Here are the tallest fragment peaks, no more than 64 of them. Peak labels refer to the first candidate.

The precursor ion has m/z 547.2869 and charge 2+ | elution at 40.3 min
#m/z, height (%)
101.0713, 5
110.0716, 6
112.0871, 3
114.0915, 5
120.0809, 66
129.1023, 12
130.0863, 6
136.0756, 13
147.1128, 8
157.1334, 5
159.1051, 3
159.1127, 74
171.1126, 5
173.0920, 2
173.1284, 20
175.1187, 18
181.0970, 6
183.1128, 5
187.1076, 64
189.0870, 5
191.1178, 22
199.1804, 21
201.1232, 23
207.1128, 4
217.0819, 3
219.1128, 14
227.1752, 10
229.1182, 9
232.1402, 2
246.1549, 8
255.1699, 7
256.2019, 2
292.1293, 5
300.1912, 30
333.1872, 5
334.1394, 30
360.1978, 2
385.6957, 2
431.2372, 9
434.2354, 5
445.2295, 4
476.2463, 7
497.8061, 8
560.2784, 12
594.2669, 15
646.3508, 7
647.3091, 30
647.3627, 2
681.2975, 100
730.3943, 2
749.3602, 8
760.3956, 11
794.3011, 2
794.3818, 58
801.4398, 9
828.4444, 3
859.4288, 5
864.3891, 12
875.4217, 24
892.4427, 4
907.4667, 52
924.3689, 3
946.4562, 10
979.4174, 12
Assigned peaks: 175.1187 [y1]; 333.1872 [y3]; 434.2354 [y4]; 594.2669 [y5]; 681.2975 [y6]; 794.3818 [y7]; 907.4667 [y8]; 187.1076 [b2]; 300.1912 [b3]; 445.2295 [y8-18^2]; 159.1127 [a2]; 173.1284 [LS-28 internal]; 183.1128 [LS-18 internal]; 199.1804 [LL-28 internal]; 201.1232 [LS internal]; 227.1752 [LL internal]; 112.0871 [immonium R-17]
Peptide call: SVLLSC(cam)TGTR, 99%
Chemical formula: C44H80N14O16S
Precursor error: -0.5 ppm
Source protein: DENN domain-containing protein 2B (Dennd2b, Q924W7)
Protein's organism: Mus musculus
Observed mass: 1092.559 Da
Apparently also in the isolation window: FADLSEAANR, 2+, precursor 547.27. Ions: 219.1128 [b2]; 334.1394 [b3]; 360.1978 [y3]; 431.2372 [y4]; 560.2784 [y5]; 647.3091 [y6]; 760.3956 [y7]; 875.4217 [y8]; 946.4562 [y9]

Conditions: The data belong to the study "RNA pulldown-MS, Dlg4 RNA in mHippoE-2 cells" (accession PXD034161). Origin (species): Mus musculus. Sample conditions: strain: mHippoE-2; material: hippocampal cell line lysate; extract: RNA pulldown, streptavidin-agarose, biotin elution. The proteins were cleaved with trypsin. MS instrument: Q Exactive HF.